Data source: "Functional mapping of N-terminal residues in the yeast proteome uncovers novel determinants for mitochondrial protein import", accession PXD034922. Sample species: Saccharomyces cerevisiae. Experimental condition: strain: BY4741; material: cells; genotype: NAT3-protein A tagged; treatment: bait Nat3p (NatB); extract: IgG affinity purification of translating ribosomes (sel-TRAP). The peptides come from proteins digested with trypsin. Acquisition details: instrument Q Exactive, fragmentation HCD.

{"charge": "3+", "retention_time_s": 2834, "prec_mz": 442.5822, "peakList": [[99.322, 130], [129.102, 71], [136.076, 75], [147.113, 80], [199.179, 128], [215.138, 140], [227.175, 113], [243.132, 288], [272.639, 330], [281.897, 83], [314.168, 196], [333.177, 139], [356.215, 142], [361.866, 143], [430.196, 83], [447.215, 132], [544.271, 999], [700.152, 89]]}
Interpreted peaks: y1 at 147.11 | y3 at 333.18 | y4 at 447.22 | y5 at 544.27 | y5(2+) at 272.64 | b2 at 243.13 | b3 at 356.22 | y1-18 at 129.10 | y4-17 at 430.20 | a2 at 215.14 | int LI-28 at 199.18 | int LI at 227.18 | int IEA at 314.17
Assignment: ELIIEALPNGEK
Chance of being right: 99%
Precursor error: +0.7 ppm
Intensity explained: 85%
Backbone bonds with an ion: 6 of 11
From protein: N-terminal acetyltransferase B complex subunit MDM20 (MDM20, Q12387)
Location: 625-636
Species: Saccharomyces cerevisiae
Observed mass: 1324.725 Da
Residues whose order the peaks leave open: E1-L2, I4-L7, G10-E11